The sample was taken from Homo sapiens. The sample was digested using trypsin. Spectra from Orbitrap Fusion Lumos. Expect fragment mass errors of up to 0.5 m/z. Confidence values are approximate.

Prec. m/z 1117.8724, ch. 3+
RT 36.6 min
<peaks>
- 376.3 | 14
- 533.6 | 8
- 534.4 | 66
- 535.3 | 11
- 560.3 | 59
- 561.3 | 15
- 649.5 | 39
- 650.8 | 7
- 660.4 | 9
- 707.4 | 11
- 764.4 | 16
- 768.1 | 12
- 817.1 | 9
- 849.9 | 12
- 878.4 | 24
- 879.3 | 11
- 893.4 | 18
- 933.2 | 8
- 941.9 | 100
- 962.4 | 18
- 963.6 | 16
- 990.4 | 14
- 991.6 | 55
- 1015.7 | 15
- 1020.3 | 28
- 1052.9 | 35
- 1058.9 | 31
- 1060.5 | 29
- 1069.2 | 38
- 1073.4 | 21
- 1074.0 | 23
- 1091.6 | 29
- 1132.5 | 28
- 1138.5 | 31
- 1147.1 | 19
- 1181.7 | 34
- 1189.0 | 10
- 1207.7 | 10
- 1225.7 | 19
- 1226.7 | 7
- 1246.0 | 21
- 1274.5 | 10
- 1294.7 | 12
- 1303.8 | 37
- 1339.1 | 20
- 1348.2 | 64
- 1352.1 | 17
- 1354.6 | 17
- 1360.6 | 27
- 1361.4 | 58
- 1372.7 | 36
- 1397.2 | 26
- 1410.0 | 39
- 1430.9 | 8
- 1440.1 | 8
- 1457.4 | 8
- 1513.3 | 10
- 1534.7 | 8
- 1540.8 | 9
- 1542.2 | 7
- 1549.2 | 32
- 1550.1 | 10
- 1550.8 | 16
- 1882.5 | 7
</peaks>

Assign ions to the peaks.
376.3 y1, 534.4 y3, 649.5 y4, 1060.5 y7, 817.1 y10++, 941.9 y12++, 990.4 y13++, 560.3 b3, 707.4 b4, 878.4 b6, 991.6 b7, 1225.7 b9, 1372.7 b10, 1147.1 b16++, 1352.1 b19++, 1410.0 b20++, 962.4 y7-H3PO4, 660.4 y8-H3PO4++, 1534.7 y10-H3PO4, 768.1 y10-H3PO4++, 933.2 y12-H2O++, 1058.9 y15-H3PO4++, 1207.7 b9-H2O, 1360.6 b20-H3PO4++, 764.4 y5 or b5, 893.4 y6 or y12-H3PO4++, 1246.0 b18-H3PO4++ or y18-H3PO4++, 1294.7 b18++ or y18++, 535.3 y3 M+1, 561.3 b3 M+1, 879.3 b6 M+1, 1226.7 b9 M+1

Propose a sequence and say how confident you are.
(tmt)-SQDFGNLFSFPSYSQK(tmt)S(ph)EDDSAK(tmt)
Chance of being right: 95%
Runners-up: none close